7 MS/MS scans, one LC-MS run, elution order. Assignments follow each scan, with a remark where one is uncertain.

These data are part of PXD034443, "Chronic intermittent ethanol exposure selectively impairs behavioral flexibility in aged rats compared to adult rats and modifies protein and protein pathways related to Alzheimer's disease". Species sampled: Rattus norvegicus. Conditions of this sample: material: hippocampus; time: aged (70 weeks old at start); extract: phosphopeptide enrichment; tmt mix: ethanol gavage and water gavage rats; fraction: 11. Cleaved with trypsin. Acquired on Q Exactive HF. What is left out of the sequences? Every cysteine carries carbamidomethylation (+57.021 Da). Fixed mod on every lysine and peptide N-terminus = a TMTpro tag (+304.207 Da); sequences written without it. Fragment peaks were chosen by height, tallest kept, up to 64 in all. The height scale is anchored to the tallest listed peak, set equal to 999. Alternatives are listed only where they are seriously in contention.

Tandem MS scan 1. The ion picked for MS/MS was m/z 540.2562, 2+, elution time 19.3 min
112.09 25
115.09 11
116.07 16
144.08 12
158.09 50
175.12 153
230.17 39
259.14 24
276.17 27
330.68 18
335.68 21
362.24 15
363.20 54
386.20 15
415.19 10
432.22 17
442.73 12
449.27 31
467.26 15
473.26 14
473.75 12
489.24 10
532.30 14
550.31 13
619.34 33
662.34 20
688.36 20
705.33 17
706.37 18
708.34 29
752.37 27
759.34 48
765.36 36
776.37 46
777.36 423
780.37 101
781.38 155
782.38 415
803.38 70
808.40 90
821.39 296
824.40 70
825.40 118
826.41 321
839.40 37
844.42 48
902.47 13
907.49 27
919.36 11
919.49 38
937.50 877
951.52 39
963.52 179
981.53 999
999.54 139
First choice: GSTS[Phospho]STR - highly likely, 85%; or none of these - less likely, 15%
Matched intensity: 9%
Measured neutral mass: 1078.498 Da
Assignments: 112.09 immonium R-NH3, 158.09 y1-NH3, 175.12 y1, 259.14 y2-NH3, 276.17 y2, 362.24 b1, 363.20 y3, 432.22 y4-H3PO4, 449.27 b2, 532.30 b3-H2O, 550.31 b3, 619.34 b4-H3PO4, 706.37 b5-H3PO4

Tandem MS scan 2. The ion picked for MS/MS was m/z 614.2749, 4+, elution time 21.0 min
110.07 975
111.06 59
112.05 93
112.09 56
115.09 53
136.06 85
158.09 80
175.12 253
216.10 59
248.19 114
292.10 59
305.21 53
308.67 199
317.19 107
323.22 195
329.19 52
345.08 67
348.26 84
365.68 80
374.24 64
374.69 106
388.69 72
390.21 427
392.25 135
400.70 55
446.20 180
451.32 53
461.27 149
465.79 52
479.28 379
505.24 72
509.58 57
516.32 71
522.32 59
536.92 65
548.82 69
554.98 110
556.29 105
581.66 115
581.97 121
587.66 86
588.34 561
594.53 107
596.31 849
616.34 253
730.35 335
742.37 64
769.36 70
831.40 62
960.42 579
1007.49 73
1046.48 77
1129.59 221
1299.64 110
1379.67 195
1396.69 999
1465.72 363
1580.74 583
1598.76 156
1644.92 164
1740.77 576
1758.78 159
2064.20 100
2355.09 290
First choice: SSHCDS[Phospho]PPRSQTPQDTNR - almost certain, 99%
Matched intensity: 64%
Measured neutral mass: 2453.070 Da
Assignments: 110.07 immonium H, 112.09 immonium R-NH3, 158.09 y1-NH3, 175.12 y1, 216.10 int(SQ), 305.21 cleaved tag, 308.67 b3²⁺, 365.68 y6²⁺, 388.69 b4²⁺, 390.21 y3, 392.25 b1, 446.20 b5²⁺, 461.27 b2-H2O, 479.28 b2, 505.24 y4, 588.34 a3, 616.34 b3, 730.35 y6, 831.40 y7, 960.42 b6-H3PO4, 1046.48 y9, 1299.64 y11, 1379.67 y12-NH3, 1396.69 y12, 1465.72 y13-H3PO4, 1580.74 y14-H3PO4, 1740.77 y15-H3PO4

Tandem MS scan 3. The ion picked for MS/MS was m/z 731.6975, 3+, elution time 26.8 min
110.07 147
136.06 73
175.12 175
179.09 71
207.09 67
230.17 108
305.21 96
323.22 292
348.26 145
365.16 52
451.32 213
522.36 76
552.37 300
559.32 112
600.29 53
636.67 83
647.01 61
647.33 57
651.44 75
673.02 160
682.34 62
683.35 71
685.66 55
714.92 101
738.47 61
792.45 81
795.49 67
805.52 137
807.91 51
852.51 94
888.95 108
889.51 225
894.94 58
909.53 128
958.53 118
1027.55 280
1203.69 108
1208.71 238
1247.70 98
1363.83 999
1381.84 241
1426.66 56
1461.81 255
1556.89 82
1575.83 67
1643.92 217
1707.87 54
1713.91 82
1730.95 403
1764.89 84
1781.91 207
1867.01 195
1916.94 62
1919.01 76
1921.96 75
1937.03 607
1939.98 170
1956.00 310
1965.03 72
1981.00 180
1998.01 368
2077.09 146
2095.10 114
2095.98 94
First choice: ASSHS[Phospho]SQSQGGGSVTK - less likely, 35%; or ASS[Phospho]HSSQSQGGGSVTK - less likely, 25%; or AS[Phospho]SHSSQSQGGGSVTK - less likely, 10%; or ASSHSS[Phospho]QSQGGGSVTK - less likely, 10%; or none of these - less likely, 20%
Localization is not certain.
Measured neutral mass: 2192.071 Da
Assignments (first sequence): 110.07 immonium H, 305.21 cleaved tag, 348.26 a1, 451.32 y1, 552.37 y2, 651.44 y3, 738.47 y4, 795.49 y5, 852.51 y6, 909.53 y7

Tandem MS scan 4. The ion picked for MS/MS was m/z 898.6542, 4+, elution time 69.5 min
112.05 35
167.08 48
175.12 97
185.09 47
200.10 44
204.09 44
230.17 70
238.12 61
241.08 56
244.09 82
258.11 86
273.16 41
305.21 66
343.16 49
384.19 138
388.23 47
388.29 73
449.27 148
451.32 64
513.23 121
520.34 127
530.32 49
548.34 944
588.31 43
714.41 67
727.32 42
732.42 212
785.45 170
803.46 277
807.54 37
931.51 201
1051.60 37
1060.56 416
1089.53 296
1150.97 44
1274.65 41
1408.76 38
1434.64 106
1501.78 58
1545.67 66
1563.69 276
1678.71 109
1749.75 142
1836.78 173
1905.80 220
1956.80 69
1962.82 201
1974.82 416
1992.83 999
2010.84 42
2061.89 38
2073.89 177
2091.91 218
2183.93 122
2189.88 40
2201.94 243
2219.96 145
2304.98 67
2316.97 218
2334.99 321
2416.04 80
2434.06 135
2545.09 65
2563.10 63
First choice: GSVPSAQEVDQVSS[Phospho]SADETEDERSEAENVR - more likely than not, 65%; or GSVPSAQEVDQVSSS[Phospho]ADETEDERSEAENVR - less likely, 25%; or GSVPSAQEVDQVS[Phospho]SSADETEDERSEAENVR - less likely, 10%
Localization is not certain.
Measured neutral mass: 3590.588 Da
Assignments (first sequence): 167.08 int(PS-H2O), 175.12 y1, 185.09 int(PS), 200.10 int(AQ), 244.09 int(DQ), 258.11 int(QE), 305.21 cleaved tag, 343.16 int(VDQ), 384.19 int(PSAQ), 388.23 y3, 449.27 b2, 513.23 int(PSAQE), 520.34 a3, 530.32 b3-H2O, 548.34 b3, 588.31 y5, 714.41 b5-H2O, 732.42 b5, 785.45 b6-H2O, 803.46 b6, 931.51 b7, 1060.56 b8, 1089.53 y9, 1150.97 y20-NH3²⁺, 1274.65 b10, 1434.64 y12, 1501.78 b12, 1545.67 y13-H2O, 1563.69 y13, 1678.71 y14, 1749.75 y15, 1836.78 y16, 1905.80 y17-H3PO4, 1992.83 y18-H3PO4, 2091.91 y19-H3PO4, 2189.88 y19, 2219.96 y20-H3PO4, 2334.99 y21-H3PO4, 2434.06 y22-H3PO4, 2563.10 y23-H3PO4

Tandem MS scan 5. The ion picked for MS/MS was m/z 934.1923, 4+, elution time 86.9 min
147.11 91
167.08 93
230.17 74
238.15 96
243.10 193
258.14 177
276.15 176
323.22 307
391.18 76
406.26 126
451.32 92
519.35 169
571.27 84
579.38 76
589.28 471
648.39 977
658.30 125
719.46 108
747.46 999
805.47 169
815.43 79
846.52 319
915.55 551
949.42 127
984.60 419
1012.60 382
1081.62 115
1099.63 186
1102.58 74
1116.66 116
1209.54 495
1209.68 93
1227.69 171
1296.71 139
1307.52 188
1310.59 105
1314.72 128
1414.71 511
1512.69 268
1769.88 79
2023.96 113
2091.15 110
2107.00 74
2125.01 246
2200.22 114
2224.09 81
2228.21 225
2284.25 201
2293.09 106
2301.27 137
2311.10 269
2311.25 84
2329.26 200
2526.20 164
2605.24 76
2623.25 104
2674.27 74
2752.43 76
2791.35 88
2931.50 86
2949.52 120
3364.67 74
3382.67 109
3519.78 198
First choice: TLEVVS[Phospho]PSQSVTGSAGHTPYYQS[Phospho]PTDEK - about even, 45%; or TLEVVS[Phospho]PSQSVTGSAGHT[Phospho]PYYQSPTDEK - less likely, 25%; or TLEVVS[Phospho]PSQSVTGS[Phospho]AGHTPYYQSPTDEK - less likely, 15%
Localization is not certain.
Measured neutral mass: 3732.740 Da
Assignments (first sequence): 258.14 int(VTG), 406.26 b1, 451.32 y1, 519.35 b2, 648.39 b3, 719.46 a4, 747.46 b4, 846.52 b5, 915.55 b6-H3PO4, 1012.60 b7-H3PO4, 1099.63 b8-H3PO4, 1227.69 b9-H3PO4, 1314.72 b10-H3PO4, 2023.96 y16-H3PO4, 2125.01 y17-H3PO4, 2224.09 y18-H3PO4, 2311.10 y19-H3PO4, 2526.20 y21-H3PO4, 2623.25 y22-H3PO4, 2674.27 b22

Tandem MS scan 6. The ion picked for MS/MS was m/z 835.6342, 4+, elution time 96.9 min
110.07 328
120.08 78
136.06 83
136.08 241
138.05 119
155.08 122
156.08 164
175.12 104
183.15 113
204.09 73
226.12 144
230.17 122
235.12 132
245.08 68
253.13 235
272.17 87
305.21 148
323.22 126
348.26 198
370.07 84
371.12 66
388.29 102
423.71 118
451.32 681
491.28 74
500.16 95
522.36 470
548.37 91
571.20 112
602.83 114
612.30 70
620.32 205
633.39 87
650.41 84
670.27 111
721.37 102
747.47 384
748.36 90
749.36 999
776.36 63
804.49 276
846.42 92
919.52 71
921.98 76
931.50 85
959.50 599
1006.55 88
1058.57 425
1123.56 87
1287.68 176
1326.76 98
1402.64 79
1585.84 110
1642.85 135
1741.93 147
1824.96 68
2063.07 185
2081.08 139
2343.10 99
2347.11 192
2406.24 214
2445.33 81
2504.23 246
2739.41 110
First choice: GEEEPLVGS[Phospho]EDEAVET[Phospho]PTSDGPQAK - highly likely, 95%
Matched intensity: 51%
Measured neutral mass: 3338.508 Da
Assignments: 155.08 int(GP), 226.12 int(PQ), 245.08 int(ED), 305.21 cleaved tag, 451.32 y1, 491.28 b2, 522.36 y2, 602.83 y9²⁺, 620.32 b3, 633.39 y3-NH3, 650.41 y3, 721.37 a4, 747.47 y4, 749.36 b4, 804.49 y5, 846.42 b5, 919.52 y6, 931.50 a6, 959.50 b6, 1006.55 y7, 1058.57 b7, 1287.68 y10-H3PO4

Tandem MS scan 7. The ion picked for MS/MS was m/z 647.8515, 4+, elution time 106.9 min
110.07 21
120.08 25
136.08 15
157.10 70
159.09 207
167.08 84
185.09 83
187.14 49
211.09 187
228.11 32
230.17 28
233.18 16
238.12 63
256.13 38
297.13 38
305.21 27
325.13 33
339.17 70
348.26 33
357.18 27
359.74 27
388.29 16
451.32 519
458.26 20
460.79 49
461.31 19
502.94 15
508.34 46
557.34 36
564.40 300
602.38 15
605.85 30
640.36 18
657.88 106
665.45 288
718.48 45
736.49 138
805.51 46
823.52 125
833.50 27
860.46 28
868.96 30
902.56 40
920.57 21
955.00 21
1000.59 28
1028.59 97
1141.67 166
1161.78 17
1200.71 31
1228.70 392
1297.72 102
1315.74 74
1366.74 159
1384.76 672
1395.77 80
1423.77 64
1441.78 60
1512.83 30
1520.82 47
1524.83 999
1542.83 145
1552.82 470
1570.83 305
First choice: RPPEMLLSSS[Phospho]WPSATLK - more likely than not, 65%; or RPPEMLLS[Phospho]SSWPSATLK - less likely, 25%; or RPPEMLLSS[Phospho]SWPSATLK - less likely, 5%
Localization is not certain.
Measured neutral mass: 2587.377 Da
Assignments (first sequence): 157.10 int(PS-CO), 159.09 immonium W, 167.08 int(PS-H2O), 185.09 int(PS), 238.12 int(PSA-H2O), 256.13 int(PSA), 305.21 cleaved tag, 357.18 int(PSAT), 359.74 y4-H2O²⁺, 451.32 y1, 458.26 b5²⁺, 460.79 y6²⁺, 461.31 b1, 564.40 y2, 605.85 b8-H2O²⁺, 665.45 y3, 718.48 y4-H2O, 736.49 y4, 805.51 y5-H2O, 823.52 y5, 902.56 y6-H2O, 920.57 y6, 1000.59 a6, 1028.59 b6, 1141.67 b7, 1200.71 a8, 1228.70 b8, 1297.72 b9-H2O, 1315.74 b9, 1384.76 b10-H3PO4, 1570.83 b11-H3PO4